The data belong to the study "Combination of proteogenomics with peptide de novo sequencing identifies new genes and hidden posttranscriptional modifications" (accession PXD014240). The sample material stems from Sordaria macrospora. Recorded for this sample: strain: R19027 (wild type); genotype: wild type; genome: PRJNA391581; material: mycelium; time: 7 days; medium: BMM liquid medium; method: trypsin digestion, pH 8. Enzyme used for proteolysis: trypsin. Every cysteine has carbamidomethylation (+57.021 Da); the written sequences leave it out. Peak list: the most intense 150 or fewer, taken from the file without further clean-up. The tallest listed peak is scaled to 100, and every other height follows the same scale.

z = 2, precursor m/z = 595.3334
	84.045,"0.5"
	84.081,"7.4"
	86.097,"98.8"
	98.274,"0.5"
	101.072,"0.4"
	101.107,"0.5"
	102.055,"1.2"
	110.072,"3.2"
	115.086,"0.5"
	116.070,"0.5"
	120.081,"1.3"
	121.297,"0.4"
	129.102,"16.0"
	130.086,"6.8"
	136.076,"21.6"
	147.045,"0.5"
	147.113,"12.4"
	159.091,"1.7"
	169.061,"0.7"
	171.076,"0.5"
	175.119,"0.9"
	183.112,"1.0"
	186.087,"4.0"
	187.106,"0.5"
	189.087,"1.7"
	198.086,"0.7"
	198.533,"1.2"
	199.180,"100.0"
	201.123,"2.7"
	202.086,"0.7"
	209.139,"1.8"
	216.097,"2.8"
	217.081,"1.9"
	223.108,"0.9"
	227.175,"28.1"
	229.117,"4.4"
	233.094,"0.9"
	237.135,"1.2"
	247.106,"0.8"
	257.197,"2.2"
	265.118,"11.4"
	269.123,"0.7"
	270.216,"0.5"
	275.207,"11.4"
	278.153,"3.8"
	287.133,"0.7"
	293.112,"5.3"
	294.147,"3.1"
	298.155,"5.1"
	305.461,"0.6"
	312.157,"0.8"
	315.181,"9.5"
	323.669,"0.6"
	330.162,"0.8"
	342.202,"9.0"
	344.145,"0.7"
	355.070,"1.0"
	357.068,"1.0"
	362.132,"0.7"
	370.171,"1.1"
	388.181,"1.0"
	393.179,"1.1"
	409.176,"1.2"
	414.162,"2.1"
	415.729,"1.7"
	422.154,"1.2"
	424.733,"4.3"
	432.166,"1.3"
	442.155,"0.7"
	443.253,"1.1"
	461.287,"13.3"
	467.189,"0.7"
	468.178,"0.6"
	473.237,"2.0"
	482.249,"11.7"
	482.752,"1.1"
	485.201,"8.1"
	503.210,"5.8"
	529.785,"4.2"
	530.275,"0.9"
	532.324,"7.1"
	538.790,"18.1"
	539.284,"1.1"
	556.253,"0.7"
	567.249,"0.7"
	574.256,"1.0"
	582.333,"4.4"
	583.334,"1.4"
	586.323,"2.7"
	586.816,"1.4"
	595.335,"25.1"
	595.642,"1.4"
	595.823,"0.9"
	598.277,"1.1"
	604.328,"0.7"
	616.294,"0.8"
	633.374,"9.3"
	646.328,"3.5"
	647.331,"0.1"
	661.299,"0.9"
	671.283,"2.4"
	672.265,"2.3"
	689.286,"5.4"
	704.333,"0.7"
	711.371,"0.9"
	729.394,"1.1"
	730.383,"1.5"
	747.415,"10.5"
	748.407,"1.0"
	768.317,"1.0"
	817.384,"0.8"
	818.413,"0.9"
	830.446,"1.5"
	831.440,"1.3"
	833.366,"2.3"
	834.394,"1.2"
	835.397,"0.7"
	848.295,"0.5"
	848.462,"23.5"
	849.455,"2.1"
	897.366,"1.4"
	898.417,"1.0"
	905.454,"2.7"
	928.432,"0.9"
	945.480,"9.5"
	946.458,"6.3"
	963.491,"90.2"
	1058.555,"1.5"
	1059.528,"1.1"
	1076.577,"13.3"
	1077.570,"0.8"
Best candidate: LLDTNTAWKK, probability 99%
Chemical formula: C54H88N14O16
Mass error: +1.7 ppm
Explained intensity: 79%
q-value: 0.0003
Source protein: Catalase-peroxidase (katG, A0A8S8ZXI8)
Residues: 625-634
Protein's organism: Sordaria macrospora
Residues the ladder does not order: none
Peak assignments:
199.180 a2
86.097 immonium L/I
963.491 y8
227.175 b2
595.335 p(2+)
848.462 y7
538.790 y9(2+)
129.102 y1-H2O
1076.577 y9
461.287 y3
147.113 y1
482.249 y8(2+)
275.207 y2
747.415 y6
315.181 internal-WK
945.480 y8-H2O
633.374 y5
342.202 b3
84.081 immonium K-NH3
532.324 y4
130.086 y1-NH3
946.458 y8-NH3
229.117 internal-LD
424.733 y7(2+)
529.785 y9-H2O(2+)
216.097 internal-TN
586.323 p-H2O(2+)
201.123 internal-LD-CO
257.197 y2-H2O
473.237 y8-H2O(2+)
217.081 internal-DT
189.087 internal-DT-CO
159.091 immonium W
415.729 y7-H2O(2+)
1058.555 y9-H2O
730.383 y6-NH3
830.446 y7-H2O
586.816 p-NH3(2+)
539.284 b5-H2O
482.752 y8(2+) M+1
443.253 b4
388.181 internal-TNTA
711.371 b7-H2O
530.275 y9-NH3(2+)
269.123 internal-NTA-H2O
198.086 internal-TN-H2O
287.133 internal-NTA
101.107 immonium K